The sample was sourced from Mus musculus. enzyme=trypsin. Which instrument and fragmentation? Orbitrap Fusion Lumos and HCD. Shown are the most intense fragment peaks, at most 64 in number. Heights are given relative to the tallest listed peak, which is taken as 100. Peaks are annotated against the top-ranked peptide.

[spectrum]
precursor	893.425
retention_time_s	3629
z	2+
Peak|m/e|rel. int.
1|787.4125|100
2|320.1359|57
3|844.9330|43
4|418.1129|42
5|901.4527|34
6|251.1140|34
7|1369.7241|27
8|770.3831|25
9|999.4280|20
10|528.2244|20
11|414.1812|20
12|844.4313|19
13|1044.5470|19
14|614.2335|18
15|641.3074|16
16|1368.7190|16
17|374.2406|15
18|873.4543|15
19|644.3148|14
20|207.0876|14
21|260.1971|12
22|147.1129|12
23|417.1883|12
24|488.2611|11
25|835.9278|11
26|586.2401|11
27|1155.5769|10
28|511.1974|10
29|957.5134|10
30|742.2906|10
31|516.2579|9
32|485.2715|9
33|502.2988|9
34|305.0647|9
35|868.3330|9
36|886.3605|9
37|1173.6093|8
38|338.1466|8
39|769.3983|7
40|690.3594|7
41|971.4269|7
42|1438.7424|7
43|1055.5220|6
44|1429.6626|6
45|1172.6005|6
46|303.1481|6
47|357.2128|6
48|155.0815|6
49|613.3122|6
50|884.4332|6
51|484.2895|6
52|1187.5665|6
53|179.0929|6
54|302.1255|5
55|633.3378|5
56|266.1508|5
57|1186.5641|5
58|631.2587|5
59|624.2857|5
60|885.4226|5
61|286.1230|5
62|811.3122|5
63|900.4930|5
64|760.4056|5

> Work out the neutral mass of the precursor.
Computed: 1784.835 Da. Method: (m/z − 1.00728) × 2.

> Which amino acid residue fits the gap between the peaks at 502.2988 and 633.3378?
That is a gap of 131.0390, so it matches methionine (M) (residue mass 131.0405).

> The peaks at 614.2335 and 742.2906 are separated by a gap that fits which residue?
The gap comes to 128.0571. The residue that fits is glutamine (Q), residue mass 128.0586.

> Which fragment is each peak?
147.1129 -> y1 +K; 260.1971 -> y2 +L; 374.2406 -> y3 +N; 502.2988 -> y4 +Q; 633.3378 -> y5 +M; 690.3594 -> y6 +G; 787.4125 -> y7 +P; 900.4930 -> y8 +L; 957.5134 -> y9 +G; 1044.5470 -> y10 +S; 1172.6005 -> y11 +Q; 1368.7190 -> y13 +PV; 251.1140 -> b2 +[Acetyl]-AH; 418.1129 -> b3 +S[Phospho]; 614.2335 -> b5 +PV; 742.2906 -> b6 +Q; 999.4280 -> b9 +SGL; 357.2128 -> y3-NH3; 484.2895 -> y4-H2O; 485.2715 -> y4-NH3; 770.3831 -> y7-NH3; 1155.5769 -> y11-NH3; 320.1359 -> b3-H3PO4; 417.1883 -> b4-H3PO4; 516.2579 -> b5-H3PO4; 644.3148 -> b6-H3PO4; 811.3122 -> b7-H2O; 868.3330 -> b8-H2O; 901.4527 -> b9-H3PO4; 1055.5220 -> b11-H3PO4; 1186.5641 -> b12-H3PO4; 586.2401 -> a5; 971.4269 -> a9; 844.4313 -> precursor-H3PO4(2+); 155.0815 -> int(PG); 286.1230 -> int(PGM); 305.0647 -> int(HS[Phospho]); 414.1812 -> int(PGMQ); 528.2244 -> int(PGMQN); 641.3074 -> int(PGMQNL); 1173.6093 -> y11 M+1; 1187.5665 -> b12-H3PO4 M+1; 1369.7241 -> y13 M+1

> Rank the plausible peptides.
- [Acetyl]-AHS[Phospho]PVQSGLPGMQNLK | 99%

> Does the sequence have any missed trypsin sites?
None present.

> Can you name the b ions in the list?
b2, b3, b5, b6 and b9.

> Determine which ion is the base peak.
m/z 787.4125: y7, the last 7 residues (PGMQNLK), charge 1+.

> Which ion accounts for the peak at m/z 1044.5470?
The ion observed at m/z 1044.5470 is y10. It represents the last 10 residues (SGLPGMQNLK), charge 1+.